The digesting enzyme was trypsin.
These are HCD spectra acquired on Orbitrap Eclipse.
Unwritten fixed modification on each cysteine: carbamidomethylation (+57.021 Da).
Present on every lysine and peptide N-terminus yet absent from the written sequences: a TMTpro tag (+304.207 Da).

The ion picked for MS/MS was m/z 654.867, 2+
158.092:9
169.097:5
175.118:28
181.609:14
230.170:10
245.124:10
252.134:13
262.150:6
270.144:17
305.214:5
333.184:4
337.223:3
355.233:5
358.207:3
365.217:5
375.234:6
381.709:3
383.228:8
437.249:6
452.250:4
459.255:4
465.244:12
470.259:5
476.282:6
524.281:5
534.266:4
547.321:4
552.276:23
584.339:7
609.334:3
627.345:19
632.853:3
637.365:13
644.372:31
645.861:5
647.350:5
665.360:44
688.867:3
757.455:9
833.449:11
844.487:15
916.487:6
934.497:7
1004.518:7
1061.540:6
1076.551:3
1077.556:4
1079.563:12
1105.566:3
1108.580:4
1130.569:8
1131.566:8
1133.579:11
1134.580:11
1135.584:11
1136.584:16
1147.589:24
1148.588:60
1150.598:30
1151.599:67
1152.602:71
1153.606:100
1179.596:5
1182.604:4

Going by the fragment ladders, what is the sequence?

The precursor is at m/z 654.867, its charge is 2+, and its neutral mass is 1307.719 Da.

Starting from water plus a proton (19.018), the y series reads from the C-terminus:
y1 175.118: +156.100 = R
y2 262.150: +87.032 = S
y3 375.234: +113.084 = L/I
y4 476.282: +101.048 = T
y5 547.321: +71.039 = A
y6 644.372: +97.051 = P
y7 757.455: +113.083 = L/I
y8 844.487: +87.032 = S
MH+ exceeds the last y ion by 464.24, corresponding to C(+57.02) with the terminal +304.21

Start at 1.007 (a proton) and follow the b series from the N-terminus:
b1 465.244: +464.237 = C(+57.02) with the terminal +304.21
b2 552.276: +87.032 = S
b3 665.360: +113.084 = L/I
b5 833.449: +168.089 = a gap that may be A + P (this step gives no order)
b6 934.497: +101.048 = T
Gap between the last b ion and the whole peptide (MH+, less water): 356.22 = a gap, not read here

The peptide CSLPATLSR is the match, with a theoretical mass of 1307.719 Da. The ladders do not distinguish L from I.

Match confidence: almost certain, 99%
What each peak is:
* 175.12 = y1
* 262.15 = y2
* 375.23 = y3
* 476.28 = y4
* 547.32 = y5
* 644.37 = y6
* 757.46 = y7
* 844.49 = y8
* 465.24 = b1
* 552.28 = b2
* 665.36 = b3
* 833.45 = b5
* 934.50 = b6
* 158.09 = y1-NH3
* 245.12 = y2-NH3
* 358.21 = y3-NH3
* 459.26 = y4-NH3
* 627.35 = y6-NH3
* 534.27 = b2-H2O
* 647.35 = b3-H2O
* 916.49 = b6-H2O
* 437.25 = a1
* 524.28 = a2
* 637.37 = a3
* 645.86 = parent-H2O++
* 252.13 = int PAT-H2O
* 270.14 = int PAT
* 383.23 = int LPAT
* 470.26 = int PATLS
* 305.21 = intact tag